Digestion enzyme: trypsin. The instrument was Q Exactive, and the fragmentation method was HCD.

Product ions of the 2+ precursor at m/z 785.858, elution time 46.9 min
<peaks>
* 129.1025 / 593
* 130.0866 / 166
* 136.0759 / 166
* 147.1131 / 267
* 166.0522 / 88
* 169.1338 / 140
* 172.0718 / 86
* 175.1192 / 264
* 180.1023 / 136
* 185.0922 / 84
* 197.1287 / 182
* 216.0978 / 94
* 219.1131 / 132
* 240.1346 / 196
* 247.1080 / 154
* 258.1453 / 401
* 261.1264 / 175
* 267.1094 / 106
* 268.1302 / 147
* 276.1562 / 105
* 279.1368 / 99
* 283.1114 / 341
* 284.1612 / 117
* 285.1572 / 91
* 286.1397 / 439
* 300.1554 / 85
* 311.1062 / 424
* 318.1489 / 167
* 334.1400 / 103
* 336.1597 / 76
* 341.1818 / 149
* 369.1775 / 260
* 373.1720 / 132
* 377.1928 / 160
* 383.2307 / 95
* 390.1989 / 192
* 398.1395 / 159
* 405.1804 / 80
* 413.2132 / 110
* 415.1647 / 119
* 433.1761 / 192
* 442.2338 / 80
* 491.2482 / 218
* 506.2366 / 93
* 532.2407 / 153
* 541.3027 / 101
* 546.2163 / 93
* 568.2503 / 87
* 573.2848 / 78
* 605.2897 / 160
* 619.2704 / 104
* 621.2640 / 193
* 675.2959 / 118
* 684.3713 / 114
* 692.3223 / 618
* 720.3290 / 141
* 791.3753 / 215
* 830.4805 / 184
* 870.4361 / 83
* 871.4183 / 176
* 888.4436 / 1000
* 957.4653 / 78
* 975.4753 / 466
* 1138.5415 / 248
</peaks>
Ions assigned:
147.1131 → y1 +K
276.1562 → y2 +E
390.1989 → y3 +N
491.2482 → y4 +T
605.2897 → y5 +N
692.3223 → y6 +S
888.4436 → y8 +PV
975.4753 → y9 +S
1138.5415 → y10 +Y
286.1397 → b3 +N(+0.98)GI
433.1761 → b4 +M(+15.99)
129.1025 → y1-H2O
130.0866 → y1-NH3
373.1720 → y3-NH3
675.2959 → y6-NH3
870.4361 → y8-H2O
871.4183 → y8-NH3
957.4653 → y9-H2O
268.1302 → b3-H2O
369.1775 → b4-CH4SO
415.1647 → b4-H2O
532.2407 → b5-CH4SO
619.2704 → b6-CH4SO
258.1453 → a3
405.1804 → a4
169.1338 → int PV-CO
185.0922 → int SP
197.1287 → int PV
216.0978 → int NT
261.1264 → int IM(+15.99)
283.1114 → int M(+15.99)Y-CO
284.1612 → int SPV
311.1062 → int M(+15.99)Y
318.1489 → int GIM(+15.99)
398.1395 → int M(+15.99)YS
136.0759 → imm Y
Peptide call: N(+0.98)GIM(+15.99)YSPVSNTNEK
Estimated probability: 0.90
Mods: deamidation on N1 and oxidation on M4; Elemental formula: C65H103N17O26S; Monoisotopic mass: 1569.6981 Da; Share of listed intensity explained: 71%; Bond coverage: 10 of 13; Neutral mass: 1569.701 Da